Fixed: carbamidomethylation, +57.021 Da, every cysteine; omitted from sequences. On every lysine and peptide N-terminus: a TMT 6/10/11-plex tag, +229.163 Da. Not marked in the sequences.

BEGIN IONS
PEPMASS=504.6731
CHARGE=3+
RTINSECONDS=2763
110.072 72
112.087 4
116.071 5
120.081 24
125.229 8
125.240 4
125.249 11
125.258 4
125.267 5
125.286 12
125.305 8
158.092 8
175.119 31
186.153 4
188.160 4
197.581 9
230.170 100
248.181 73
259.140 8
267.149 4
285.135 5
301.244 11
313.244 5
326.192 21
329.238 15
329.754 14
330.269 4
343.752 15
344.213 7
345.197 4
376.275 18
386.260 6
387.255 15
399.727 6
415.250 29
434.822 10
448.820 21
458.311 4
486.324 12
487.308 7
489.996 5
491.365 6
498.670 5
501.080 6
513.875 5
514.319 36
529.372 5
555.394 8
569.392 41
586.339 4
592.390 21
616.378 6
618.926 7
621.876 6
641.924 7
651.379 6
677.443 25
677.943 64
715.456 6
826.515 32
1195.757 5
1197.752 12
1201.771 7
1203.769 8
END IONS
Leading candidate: VKPLLQVTR
Probability: 99%
Other candidates: none
Formula: C64[13C]8H128N16[15N]2O16
Explained intensity: 34%
Cleavages seen: 6 of 8
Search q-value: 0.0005
Measured neutral mass: 1510.997 Da
What each peak is: Imm-R-NH3 = 112.087 | y1-NH3 = 158.092 | y1 = 175.119 | intact tag = 230.170 | y2-NH3 = 259.140 | a1 = 301.244 | b1 = 329.238 | b2(2+) = 343.752 | b4(2+) = 448.820 | parent-H2O(3+) = 498.670 | b6(2+) = 569.392 | y8(2+) = 592.390 | y5 = 616.378 | b7(2+) = 618.926 | y7 = 826.515

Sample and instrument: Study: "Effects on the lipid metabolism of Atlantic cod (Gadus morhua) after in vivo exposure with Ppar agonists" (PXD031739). Source organism: Gadus morhua. The sample: material: liver. Digestion enzyme: trypsin. How were the spectra acquired? On Q Exactive, using HCD.